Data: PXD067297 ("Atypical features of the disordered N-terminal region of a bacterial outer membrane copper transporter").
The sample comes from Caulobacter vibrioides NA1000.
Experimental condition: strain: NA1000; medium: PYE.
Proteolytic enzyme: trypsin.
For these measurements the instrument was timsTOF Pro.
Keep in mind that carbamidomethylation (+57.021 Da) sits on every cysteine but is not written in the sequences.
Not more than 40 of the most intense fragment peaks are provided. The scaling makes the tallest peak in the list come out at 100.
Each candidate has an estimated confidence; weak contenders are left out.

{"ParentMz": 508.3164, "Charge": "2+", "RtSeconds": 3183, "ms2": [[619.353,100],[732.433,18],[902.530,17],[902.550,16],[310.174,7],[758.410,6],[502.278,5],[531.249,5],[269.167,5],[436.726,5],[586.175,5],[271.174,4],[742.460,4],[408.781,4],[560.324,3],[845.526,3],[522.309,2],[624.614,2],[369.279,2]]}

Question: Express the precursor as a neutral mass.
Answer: 1014.618 Da, where the mass equals 2 times (m/z − 1.00728).

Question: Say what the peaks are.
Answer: 522.31 = y4; 619.35 = y5 +P; 732.43 = y6 +I; 845.53 = y7 +I; 902.55 = y8 +G; 271.17 = y2-NH3

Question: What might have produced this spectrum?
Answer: LGIIPSFLR (99%)

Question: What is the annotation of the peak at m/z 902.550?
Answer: m/z 902.550: y8, the last 8 residues (GIIPSFLR), charge 1+.

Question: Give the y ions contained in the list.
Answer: y4, y5, y6, y7 and y8.

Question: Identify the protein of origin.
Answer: Cytokinin riboside 5'-monophosphate phosphoribohydrolase (CCNA_01372, A0A0H3C6D2), residues 68 to 76.

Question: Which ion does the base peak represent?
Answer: m/z 619.353 corresponds to y5, i.e. the last 5 residues (PSFLR), charge 1+.